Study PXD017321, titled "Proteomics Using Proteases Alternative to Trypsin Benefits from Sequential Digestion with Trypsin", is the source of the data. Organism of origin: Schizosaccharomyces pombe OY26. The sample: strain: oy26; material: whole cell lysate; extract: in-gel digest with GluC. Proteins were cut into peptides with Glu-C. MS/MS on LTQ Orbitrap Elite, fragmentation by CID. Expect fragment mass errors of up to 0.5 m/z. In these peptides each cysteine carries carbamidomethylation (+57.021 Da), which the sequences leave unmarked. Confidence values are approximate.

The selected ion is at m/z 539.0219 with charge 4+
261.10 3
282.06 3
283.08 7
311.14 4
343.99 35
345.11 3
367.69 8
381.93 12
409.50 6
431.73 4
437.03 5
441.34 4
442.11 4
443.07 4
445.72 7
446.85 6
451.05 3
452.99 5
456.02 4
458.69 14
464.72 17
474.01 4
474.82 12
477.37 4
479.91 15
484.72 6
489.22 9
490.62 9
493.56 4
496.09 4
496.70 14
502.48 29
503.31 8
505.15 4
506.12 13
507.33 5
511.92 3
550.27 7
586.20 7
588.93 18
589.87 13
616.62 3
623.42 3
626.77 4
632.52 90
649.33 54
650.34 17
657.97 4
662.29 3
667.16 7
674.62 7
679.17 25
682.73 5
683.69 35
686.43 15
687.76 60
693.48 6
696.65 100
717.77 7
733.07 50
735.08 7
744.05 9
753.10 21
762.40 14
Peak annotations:
- y9^2, 474.82
- y11^2 +DL, 588.93
- y12^2 +S, 632.52
- y13^2 +Q, 696.65
- y13^3, 464.72
- y14^2 +I, 753.10
- y14^3, 502.48
- b4, 550.27
- b5 +V, 649.33
- b6 +I, 762.40
- b6^2, 381.93
- b8^2 +QS, 489.22
- y14-H2O^2, 744.05
- b5 iso1, 650.34
Best match: DRDYVIQSDLMSAARKVAD
Chance of being right: 0.99
Chemical formula: C90H149N27O32S | Theoretical neutral mass: 2152.0583 Da | Mass error: +0.1 ppm | Matched intensity: 46% | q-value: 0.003 | Protein: Probable 26S proteasome subunit rpt4 (rpt4, O74445) | Protein positions: 357-375 | Organism: Schizosaccharomyces pombe | Neutral mass: 2152.058 Da | Order taken from the database: D1-Y4, D9-L10, M11-D19